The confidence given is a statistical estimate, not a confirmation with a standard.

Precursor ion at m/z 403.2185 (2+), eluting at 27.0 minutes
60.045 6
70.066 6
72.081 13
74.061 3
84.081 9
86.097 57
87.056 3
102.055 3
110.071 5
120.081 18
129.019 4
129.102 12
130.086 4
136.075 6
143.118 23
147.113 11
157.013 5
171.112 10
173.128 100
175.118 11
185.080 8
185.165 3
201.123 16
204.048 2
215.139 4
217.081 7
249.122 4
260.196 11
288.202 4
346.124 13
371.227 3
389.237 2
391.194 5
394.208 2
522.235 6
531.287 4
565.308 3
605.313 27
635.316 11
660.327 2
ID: SLSEEIK
ID confidence: likely, 80%
Alternative assignments: SLSEELK - unlikely, 15%
Leucine and isoleucine cannot be told apart here.
Neutral mass: 804.422 Da
Peak identities under the best match:
a1	60.045
imm K-NH3	84.081
imm L/I	86.097
imm E	102.055
y1-H2O	129.102
y1-NH3	130.086
y1	147.113
a2	173.128
b2	201.123
internal SE	217.081
y2	260.196
internal SEE	346.124
y3-H2O	371.227
y3	389.237
prec-H2O 2+	394.208
y5	605.313

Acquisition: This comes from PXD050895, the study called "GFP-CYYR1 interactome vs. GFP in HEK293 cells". Sample origin: Homo sapiens. Sample conditions: strain: HEK293; material: cell lysate; extract: GFP-Trap affinity pull-down. Protein cleavage by trypsin. Acquisition: HCD on Q Exactive HF-X.